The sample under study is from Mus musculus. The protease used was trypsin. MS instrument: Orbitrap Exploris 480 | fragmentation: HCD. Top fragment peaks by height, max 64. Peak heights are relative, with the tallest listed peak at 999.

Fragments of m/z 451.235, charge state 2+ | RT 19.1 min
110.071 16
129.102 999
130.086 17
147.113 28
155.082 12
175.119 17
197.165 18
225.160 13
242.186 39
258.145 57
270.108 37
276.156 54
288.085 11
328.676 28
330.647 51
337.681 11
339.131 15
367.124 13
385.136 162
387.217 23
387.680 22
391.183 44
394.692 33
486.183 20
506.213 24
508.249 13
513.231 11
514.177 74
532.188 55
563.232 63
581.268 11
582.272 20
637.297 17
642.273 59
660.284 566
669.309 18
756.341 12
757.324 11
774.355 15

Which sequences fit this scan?
IKPGDDEK (confident, 99%)

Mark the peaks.
m/z 129.102: y1-H2O+
m/z 130.086: y1-NH3+
m/z 147.113: y1+
m/z 225.160: b2-NH3+
m/z 242.186: b2+
m/z 258.145: y2-H2O+
m/z 270.108: int PGD
m/z 276.156: y2+
m/z 288.085: int GDD
m/z 330.647: y6++
m/z 385.136: int PGDD
m/z 391.183: y3+
m/z 394.692: y7++
m/z 506.213: y4+
m/z 514.177: int PGDDE
m/z 563.232: y5+
m/z 642.273: y6-H2O+
m/z 660.284: y6+

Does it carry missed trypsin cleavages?
No missed cleavages.

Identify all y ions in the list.
y1, y2, y3, y4, y5, y6 and y7.